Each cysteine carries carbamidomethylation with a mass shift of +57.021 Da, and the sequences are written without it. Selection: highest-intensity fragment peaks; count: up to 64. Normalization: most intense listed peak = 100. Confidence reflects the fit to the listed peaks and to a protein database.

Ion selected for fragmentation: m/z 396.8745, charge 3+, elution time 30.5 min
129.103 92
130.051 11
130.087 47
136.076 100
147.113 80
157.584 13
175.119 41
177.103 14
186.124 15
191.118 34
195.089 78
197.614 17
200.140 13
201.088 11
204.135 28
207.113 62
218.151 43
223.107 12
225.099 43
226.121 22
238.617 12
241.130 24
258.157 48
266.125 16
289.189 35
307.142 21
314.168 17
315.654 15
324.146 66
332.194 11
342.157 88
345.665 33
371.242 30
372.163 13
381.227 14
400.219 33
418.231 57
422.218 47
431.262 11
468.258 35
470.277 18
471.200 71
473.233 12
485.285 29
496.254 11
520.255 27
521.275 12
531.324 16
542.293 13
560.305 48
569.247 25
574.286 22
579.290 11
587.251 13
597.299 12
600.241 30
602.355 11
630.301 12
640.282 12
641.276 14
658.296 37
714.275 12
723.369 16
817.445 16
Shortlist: {"FSHSQAIEAAK": "90%"}
Modified residues: none; Precursor mass error: +6.9 ppm; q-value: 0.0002; Source protein: GB1/RHD3-type G domain-containing protein (101742225, A0A8R1WMJ9); Organism: Bombyx mori; Residues whose order the peaks leave open: S2-H3, S4-Q5
Identified fragments: y1-H2O at 129.103, y1-NH3 at 130.087, y1 at 147.113, y2-H2O at 200.140, a2 at 207.113, y2 at 218.151, y3 at 289.189, b3 at 372.163, y4-H2O at 400.219, y4 at 418.231, y10²⁺ at 521.275, y5 at 531.324, b5-H2O at 569.247, b5 at 587.251, y6 at 602.355, a6 at 630.301, b6-H2O at 640.282, b6-NH3 at 641.276, b6 at 658.296, y8 at 817.445

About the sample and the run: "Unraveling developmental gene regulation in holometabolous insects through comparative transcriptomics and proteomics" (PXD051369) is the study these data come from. Taxonomy: Bombyx mori. Sample details: material: whole animal; time: pupa, day 3 post-pupation; stage: pupa. Proteolytic enzyme: trypsin. The instrument was Orbitrap Exploris 480, and the fragmentation method was HCD.